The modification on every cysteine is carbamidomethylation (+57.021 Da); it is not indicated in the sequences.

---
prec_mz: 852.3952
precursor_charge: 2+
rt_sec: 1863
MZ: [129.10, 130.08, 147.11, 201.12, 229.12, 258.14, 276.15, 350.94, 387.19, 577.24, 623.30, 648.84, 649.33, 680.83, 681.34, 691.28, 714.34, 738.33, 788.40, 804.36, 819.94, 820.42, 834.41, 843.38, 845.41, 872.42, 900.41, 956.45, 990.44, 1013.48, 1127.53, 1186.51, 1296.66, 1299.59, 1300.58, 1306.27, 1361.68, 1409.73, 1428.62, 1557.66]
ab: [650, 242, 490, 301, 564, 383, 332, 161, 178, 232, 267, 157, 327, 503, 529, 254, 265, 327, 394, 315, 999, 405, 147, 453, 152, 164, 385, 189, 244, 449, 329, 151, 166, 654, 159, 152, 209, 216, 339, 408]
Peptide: LDDDRVWLNGDEEK, almost certain
Calculated mass: 1702.7798 Da
Mass error: -2.3 ppm
Share of listed intensity explained: 66%
Bonds covered: 10 of 13
Precursor neutral mass: 1702.776 Da
Fragment assignments: {"129.10": "y1-H2O", "130.08": "y1-NH3", "147.11": "y1", "201.12": "a2", "229.12": "b2", "258.14": "y2-H2O", "276.15": "y2", "387.19": "y3-H2O", "577.24": "y5", "623.30": "y10++", "680.83": "y11++", "691.28": "y6", "714.34": "b6", "738.33": "y12++", "804.36": "y7", "843.38": "p-H2O++", "872.42": "a7", "900.41": "b7", "990.44": "y8", "1013.48": "b8", "1127.53": "b9", "1299.59": "b11", "1428.62": "b12", "1557.66": "b13"}

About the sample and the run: Fragmentation was done with HCD. The peptides are synthetic standards.